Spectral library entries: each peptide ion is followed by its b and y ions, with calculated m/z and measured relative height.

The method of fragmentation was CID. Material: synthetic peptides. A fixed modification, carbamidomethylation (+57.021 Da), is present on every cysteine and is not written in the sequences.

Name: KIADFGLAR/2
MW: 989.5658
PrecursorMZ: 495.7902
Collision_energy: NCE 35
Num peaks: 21
175.119 2 y1
208.634 1 y4(2+)
242.186 7 b2
246.156 1 y2
288.163 1 b5(2+)
313.223 2 b3
339.682 1 y6(2+)
359.240 1 y3
373.216 1 b7(2+)
375.201 1 y7(2+)
416.262 12 y4
428.250 27 b4
431.743 1 y8(2+)
563.330 57 y5
575.319 3 b5
632.340 1 b6
678.357 17 y6
745.424 2 b7
749.394 100 y7
816.461 3 b8
862.478 58 y8

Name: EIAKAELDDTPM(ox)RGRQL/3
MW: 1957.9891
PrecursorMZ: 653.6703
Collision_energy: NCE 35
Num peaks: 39
243.134 2 b2
257.155 1 b5(2+)
260.160 1 y2
314.171 1 b3
315.196 1 y5(2+)
388.713 1 y6(2+)
416.262 1 y3
437.240 2 y7(2+)
442.266 2 b4
473.283 2 y4
487.764 100 y8(2+)
493.245 1 b9(2+)
513.303 15 b5
543.769 2 b10(2+)
545.277 47 y9(2+)
592.296 1 b11(2+)
602.791 5 y10(2+)
629.384 1 y5
642.346 11 b6
659.333 3 y11(2+)
665.813 1 b12(2+)
723.854 23 y12(2+)
755.430 1 b7
759.372 71 y13(2+)
772.375 1 b14(2+)
776.420 1 y6
823.420 15 y14(2+)
850.425 4 b15(2+)
858.939 36 y15(2+)
870.457 9 b8
873.472 1 y7
914.455 1 b16(2+)
915.481 1 y16(2+)
974.520 1 y8
985.484 29 b9
1086.531 1 b10
1089.547 1 y9
1183.584 1 b11
1330.620 1 b12

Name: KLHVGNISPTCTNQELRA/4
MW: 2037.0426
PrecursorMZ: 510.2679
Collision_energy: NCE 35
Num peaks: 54
160.109 1 b4(3+)
179.117 1 b5(3+)
180.124 1 y3(2+)
190.126 1 b3(2+)
217.131 1 b6(3+)
242.186 1 b2
244.645 1 y4(2+)
246.156 15 y2
268.171 1 b5(2+)
283.836 2 b8(3+)
308.674 8 y5(2+)
316.187 1 b9(3+)
325.193 2 b6(2+)
349.870 8 b10(3+)
359.240 36 y3
365.696 7 y6(2+)
379.245 3 b3
381.735 13 b7(2+)
403.213 3 b11(3+)
416.220 18 y7(2+)
425.251 32 b8(2+)
436.896 10 b12(3+)
473.777 8 b9(2+)
474.910 55 b13(3+)
488.283 100 y4
496.235 12 y8(2+)
517.596 36 b14(3+)
524.301 29 b10(2+)
535.335 4 b5
560.611 22 b15(3+)
595.285 19 y10(2+)
598.305 15 b16(3+)
604.316 54 b11(2+)
616.341 54 y5
637.323 8 y17(3+)
638.801 11 y11(2+)
649.378 4 b6
650.339 31 b17(3+)
654.840 30 b12(2+)
695.343 3 y12(2+)
711.862 31 b13(2+)
730.384 12 y6
752.365 1 y13(2+)
762.462 3 b7
775.891 6 b14(2+)
830.410 1 y15(2+)
831.432 10 y7
840.412 8 b15(2+)
849.494 4 b8
946.547 1 b9
955.481 1 y17(2+)
991.463 1 y8
1047.595 1 b10
1189.563 1 y10

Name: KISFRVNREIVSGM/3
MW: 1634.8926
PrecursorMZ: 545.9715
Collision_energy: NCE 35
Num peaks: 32
165.113 1 b3(2+)
207.080 3 y2
242.186 2 b2
294.112 3 y3
316.698 1 b5(2+)
329.218 1 b3
366.232 1 b6(2+)
393.180 1 y4
396.208 1 y7(2+)
423.253 1 b7(2+)
453.229 1 y8(2+)
476.287 1 b4
501.304 2 b8(2+)
502.763 4 y9(2+)
506.264 2 y5
565.825 2 b9(2+)
580.814 1 y10(2+)
622.367 5 b10(2+)
632.388 1 b5
635.307 1 y6
654.348 6 y11(2+)
671.901 8 b11(2+)
697.864 94 y12(2+)
715.417 5 b12(2+)
731.456 1 b6
743.928 16 b13(2+)
754.406 100 y13(2+)
791.408 1 y7
845.499 1 b7
905.451 1 y8
1001.600 1 b8
1004.519 1 y9

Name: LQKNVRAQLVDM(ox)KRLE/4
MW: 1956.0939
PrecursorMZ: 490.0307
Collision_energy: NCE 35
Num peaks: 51
148.060 1 y1
209.126 1 y3(2+)
242.150 7 b2
247.157 1 b6(3+)
261.145 1 y2
270.836 1 b7(3+)
273.174 1 y4(2+)
292.182 1 b5(2+)
302.829 1 y7(3+)
313.523 1 b8(3+)
346.692 85 y5(2+)
351.217 1 b9(3+)
370.232 1 b6(2+)
370.245 1 b3
383.210 1 y9(3+)
384.240 1 b10(3+)
404.205 2 y6(2+)
405.751 1 b7(2+)
406.889 1 y10(3+)
417.246 4 y3
422.582 1 b11(3+)
453.739 2 y7(2+)
469.780 12 b8(2+)
471.594 1 b12(3+)
484.288 1 b4
514.292 1 b13(3+)
526.322 8 b9(2+)
529.959 14 y13(3+)
545.341 7 y4
572.658 100 y14(3+)
574.311 2 y9(2+)
575.856 3 b10(2+)
583.356 3 b5
604.021 4 b15(3+)
609.829 23 y10(2+)
633.370 55 b11(2+)
687.880 1 y11(2+)
692.376 1 y5
706.888 1 b12(2+)
737.414 1 y12(2+)
739.457 1 b6
770.935 1 b13(2+)
794.435 4 y13(2+)
807.403 3 y6
810.494 1 b7
858.483 1 y14(2+)
906.471 1 y7
922.512 1 y15(2+)
938.553 1 b8
1019.555 1 y8
1051.637 1 b9